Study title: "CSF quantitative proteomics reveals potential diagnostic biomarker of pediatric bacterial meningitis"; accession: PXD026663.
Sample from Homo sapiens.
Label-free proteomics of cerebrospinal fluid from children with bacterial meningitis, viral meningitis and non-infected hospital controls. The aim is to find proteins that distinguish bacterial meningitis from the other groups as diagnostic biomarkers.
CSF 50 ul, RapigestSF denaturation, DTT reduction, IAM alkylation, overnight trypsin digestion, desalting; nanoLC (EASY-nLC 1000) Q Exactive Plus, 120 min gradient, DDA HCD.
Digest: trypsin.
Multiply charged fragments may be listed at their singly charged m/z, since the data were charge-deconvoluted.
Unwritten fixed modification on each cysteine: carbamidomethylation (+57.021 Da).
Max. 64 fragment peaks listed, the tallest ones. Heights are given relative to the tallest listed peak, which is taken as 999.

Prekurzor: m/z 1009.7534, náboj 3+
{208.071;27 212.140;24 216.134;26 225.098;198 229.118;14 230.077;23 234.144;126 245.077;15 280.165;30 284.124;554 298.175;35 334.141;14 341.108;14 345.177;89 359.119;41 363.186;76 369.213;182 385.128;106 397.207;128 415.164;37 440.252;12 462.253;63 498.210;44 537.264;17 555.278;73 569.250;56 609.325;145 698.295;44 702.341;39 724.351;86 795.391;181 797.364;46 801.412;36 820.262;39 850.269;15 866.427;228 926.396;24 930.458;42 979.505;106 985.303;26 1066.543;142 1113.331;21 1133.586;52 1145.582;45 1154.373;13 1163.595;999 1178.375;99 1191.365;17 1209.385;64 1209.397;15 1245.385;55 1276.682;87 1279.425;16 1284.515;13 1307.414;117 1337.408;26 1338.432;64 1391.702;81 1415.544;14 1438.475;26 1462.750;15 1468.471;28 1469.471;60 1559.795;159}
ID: SHCIAEVENDEMPADLPSLAADFVESK + an iron(III) ion in place of three protons (+52.911 Da) (site open), 90%
Precursor neutral mass: 3026.238 Da
Ion assignments:
m/z 1163.595: y11
m/z 284.124: int PAD
m/z 866.427: y8
m/z 225.098: b2
m/z 369.213: int PSLA
m/z 795.391: y7
m/z 1559.795: y15
m/z 609.325: y5
m/z 1066.543: y10
m/z 397.207: int PADL
m/z 234.144: y2
m/z 979.505: y9
m/z 385.128: b3
m/z 345.177: y3-18
m/z 1276.682: y12
m/z 724.351: y6
m/z 1391.702: y13
m/z 363.186: y3
m/z 555.278: int PSLAAD
m/z 462.253: y4
m/z 569.250: b5
m/z 797.364: b7
m/z 1145.582: y11-18
m/z 498.210: b4
m/z 698.295: b6
m/z 359.119: int NDE
m/z 415.164: int MPAD
m/z 298.175: int LPS
m/z 280.165: int LPS-18
m/z 1468.471: b12
m/z 216.134: y2-18
m/z 1337.408: b11
m/z 230.077: int ND
m/z 1191.365: b10-17
m/z 1462.750: y14
m/z 245.077: int DE
m/z 341.108: int NDE-18
m/z 229.118: int EV
m/z 334.141: int ADF
m/z 440.252: int PSLAA